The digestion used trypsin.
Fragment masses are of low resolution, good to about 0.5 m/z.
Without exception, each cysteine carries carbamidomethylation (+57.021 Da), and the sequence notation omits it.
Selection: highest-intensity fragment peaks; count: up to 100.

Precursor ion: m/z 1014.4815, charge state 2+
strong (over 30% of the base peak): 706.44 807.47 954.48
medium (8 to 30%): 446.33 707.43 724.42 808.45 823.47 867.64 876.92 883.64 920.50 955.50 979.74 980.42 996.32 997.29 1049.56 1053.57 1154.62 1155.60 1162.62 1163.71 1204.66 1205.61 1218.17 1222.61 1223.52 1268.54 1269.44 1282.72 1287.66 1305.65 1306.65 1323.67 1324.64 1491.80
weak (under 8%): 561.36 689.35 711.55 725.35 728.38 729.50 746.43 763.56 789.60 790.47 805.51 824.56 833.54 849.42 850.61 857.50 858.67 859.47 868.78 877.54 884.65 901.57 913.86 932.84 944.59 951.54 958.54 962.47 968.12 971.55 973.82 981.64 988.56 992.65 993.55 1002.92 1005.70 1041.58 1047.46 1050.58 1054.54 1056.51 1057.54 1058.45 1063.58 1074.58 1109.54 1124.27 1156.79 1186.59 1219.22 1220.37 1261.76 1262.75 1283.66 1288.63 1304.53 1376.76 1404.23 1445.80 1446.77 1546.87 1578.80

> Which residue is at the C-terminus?
Residue: arginine (R).

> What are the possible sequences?
YFGNTYQTVMVYDTGIR
Est. probability: 99%

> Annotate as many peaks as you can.
446.33 -> y(4) | 561.36 -> y(5) | 706.44 -> y(6)-H2O | 707.43 -> y(6)-H2O isotope | 724.42 -> y(6) | 725.35 -> y(6) isotope | 728.38 -> b(6)-H2O | 746.43 -> b(6) | 805.51 -> y(7)-H2O | 823.47 -> y(7) | 824.56 -> y(7) isotope | 857.50 -> b(7)-NH3 | 858.67 -> b(7)-NH3 isotope | 859.47 -> y(15)++ | 954.48 -> y(8) | 955.50 -> y(8) isotope | 1053.57 -> y(9) | 1054.54 -> y(9) isotope | 1056.51 -> b(9)-H2O | 1057.54 -> b(9)-NH3 | 1058.45 -> b(9)-NH3 isotope | 1074.58 -> b(9) | 1154.62 -> y(10) | 1155.60 -> y(10) isotope | 1282.72 -> y(11) | 1283.66 -> y(11) isotope | 1287.66 -> b(11)-NH3 | 1288.63 -> b(11)-NH3 isotope | 1445.80 -> y(12) | 1446.77 -> y(12) isotope | 1546.87 -> y(13)

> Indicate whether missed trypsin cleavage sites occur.
No, none.

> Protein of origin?
Essential for reactive oxygen species protein (A0A8W8NYL8), residues 143 to 159; it is shared, with other genes numbering 3.

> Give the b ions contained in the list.
b6 and b9.

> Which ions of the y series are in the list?
y4, y5, y6, y7, y8, y9, y10, y11, y12, y13 and y15.